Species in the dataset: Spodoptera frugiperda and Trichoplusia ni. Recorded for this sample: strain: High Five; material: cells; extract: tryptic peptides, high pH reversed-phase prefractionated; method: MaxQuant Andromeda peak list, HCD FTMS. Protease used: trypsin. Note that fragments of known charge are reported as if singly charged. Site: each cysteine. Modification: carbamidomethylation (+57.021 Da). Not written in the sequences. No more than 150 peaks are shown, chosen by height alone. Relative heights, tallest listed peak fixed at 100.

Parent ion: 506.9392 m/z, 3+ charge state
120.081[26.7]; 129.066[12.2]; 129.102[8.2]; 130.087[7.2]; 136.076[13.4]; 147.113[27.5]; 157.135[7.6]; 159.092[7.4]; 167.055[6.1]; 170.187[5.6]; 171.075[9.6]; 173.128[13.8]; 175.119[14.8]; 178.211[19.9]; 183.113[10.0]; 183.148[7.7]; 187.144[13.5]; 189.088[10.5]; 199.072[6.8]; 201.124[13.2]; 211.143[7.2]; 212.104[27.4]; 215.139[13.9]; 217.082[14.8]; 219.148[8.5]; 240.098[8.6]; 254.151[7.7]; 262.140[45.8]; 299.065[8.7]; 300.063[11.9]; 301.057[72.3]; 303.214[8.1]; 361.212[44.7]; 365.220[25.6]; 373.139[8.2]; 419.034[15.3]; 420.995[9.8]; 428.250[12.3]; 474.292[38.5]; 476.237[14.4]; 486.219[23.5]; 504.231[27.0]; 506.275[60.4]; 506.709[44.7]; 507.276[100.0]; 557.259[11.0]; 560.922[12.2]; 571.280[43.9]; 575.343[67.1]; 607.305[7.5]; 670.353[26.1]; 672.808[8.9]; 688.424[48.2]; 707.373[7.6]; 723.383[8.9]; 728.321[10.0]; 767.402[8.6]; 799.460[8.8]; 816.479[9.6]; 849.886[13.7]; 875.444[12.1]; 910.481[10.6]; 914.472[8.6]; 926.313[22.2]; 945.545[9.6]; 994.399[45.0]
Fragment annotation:
- 129.102: y1-H2O
- 130.087: y1-NH3
- 147.113: y1
- 189.088: a2
- 199.072: b2-H2O
- 217.082: b2
- 262.140: y2
- 361.212: y3
- 373.139: b4-H2O
- 474.292: y4
- 476.237: a5
- 486.219: b5-H2O
- 504.231: b5
- 557.259: b6-H2O
- 575.343: y5
- 688.424: y6
- 799.460: y7-NH3
- 816.479: y7
Match: TDSSLAQQLTIVDK
Confidence: very high
Molecular formula: C64H111N17O25
Calculated monoisotopic mass: 1517.7937 Da
Explained intensity: 32%
From protein: Protein 4.1 homolog isoform X1 (LOC113494423, A0A7E5VJS5)
Position in protein: 1535-1548
Protein's organism: Trichoplusia ni
Order not fixed by the main ion series: T1-D2, S3-L5, A6-Q7